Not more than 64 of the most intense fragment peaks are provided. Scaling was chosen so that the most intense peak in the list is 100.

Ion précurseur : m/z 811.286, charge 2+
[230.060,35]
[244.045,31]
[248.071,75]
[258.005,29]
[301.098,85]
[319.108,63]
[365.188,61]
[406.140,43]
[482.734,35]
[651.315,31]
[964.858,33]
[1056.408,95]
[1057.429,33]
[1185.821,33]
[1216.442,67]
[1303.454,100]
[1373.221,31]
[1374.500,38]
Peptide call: unknown
Measured neutral mass: 1620.557 Da

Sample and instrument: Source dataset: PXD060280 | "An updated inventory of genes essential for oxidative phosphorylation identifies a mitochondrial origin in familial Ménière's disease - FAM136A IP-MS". The sample originates from Homo sapiens. Proteins were proteolysed with trypsin. MS instrument: Orbitrap Exploris 480 | fragmentation: HCD.